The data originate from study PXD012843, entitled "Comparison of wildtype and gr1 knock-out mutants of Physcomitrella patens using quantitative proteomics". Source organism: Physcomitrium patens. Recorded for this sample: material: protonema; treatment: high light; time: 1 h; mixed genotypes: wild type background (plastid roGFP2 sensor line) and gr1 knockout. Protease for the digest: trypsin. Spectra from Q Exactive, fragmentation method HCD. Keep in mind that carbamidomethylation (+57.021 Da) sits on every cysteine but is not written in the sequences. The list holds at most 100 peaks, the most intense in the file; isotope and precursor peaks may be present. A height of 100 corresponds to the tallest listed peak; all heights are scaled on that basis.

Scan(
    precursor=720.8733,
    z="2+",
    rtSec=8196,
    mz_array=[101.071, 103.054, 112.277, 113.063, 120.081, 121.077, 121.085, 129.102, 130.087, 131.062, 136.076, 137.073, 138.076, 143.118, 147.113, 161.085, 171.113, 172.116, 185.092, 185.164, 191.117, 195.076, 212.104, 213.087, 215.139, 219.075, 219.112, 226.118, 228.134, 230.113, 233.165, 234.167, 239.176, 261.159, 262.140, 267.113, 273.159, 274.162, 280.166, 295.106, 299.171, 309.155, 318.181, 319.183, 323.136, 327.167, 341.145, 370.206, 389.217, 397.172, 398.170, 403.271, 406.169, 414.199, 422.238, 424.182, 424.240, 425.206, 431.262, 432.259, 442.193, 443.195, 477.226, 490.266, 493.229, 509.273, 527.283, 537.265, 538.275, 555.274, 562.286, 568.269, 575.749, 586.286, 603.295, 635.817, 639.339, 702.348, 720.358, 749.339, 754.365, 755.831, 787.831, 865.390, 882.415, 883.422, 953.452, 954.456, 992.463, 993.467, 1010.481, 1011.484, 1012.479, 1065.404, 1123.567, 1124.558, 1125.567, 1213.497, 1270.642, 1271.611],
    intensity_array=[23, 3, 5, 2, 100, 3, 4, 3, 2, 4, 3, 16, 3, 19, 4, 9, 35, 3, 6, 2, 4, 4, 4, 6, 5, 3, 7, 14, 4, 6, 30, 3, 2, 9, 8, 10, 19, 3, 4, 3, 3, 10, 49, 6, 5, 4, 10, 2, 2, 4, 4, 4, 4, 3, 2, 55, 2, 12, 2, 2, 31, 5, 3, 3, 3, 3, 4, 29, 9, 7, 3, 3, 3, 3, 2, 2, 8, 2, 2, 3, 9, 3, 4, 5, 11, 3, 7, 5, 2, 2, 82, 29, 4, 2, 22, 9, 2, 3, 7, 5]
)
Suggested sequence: VAFLGAQDTLYDK
Confidence: 99%
Monoisotopic mass: 1439.7296 Da; Intensity explained: 58%; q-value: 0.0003; Source protein: Pectinesterase (LOC112277451, A0A2K1IDC6); Position in protein: 207-219; Protein's organism: Physcomitrium patens; Stretches of unproven order: V1-A2, T9-L10
Peak identities: Imm-F = 120.08, y9 = 1010.48, b3 = 318.18, b2 = 171.11, int FL-28 = 233.17, y9 iso1 = 1011.48, Imm-Q = 101.07, y10 = 1123.57, a2 = 143.12, y3 = 425.21, y7 = 882.42, int FL = 261.16, y6 = 754.37, y2 = 262.14, y5 = 639.34, y11 = 1270.64, int AF = 219.11, y8 = 953.45, b3 iso1 = 319.18, y8 iso1 = 954.46, int TL = 215.14, y7-17 = 865.39, Imm-F iso1 = 121.09, y1 = 147.11, a4 = 403.27, int AF-28 = 191.12, y1-18 = 129.10, int FL-28 iso1 = 234.17, b2 iso1 = 172.12, y10(2+) = 562.29, Imm-Y = 136.08, y7 iso1 = 883.42, int DTLY = 493.23, y8(2+) = 477.23, y1-17 = 130.09, b4 = 431.26, y9-17 = 993.47, y9-18 = 992.46, int AFLG = 389.22, int LGAQ = 370.21, y11(2+) = 635.82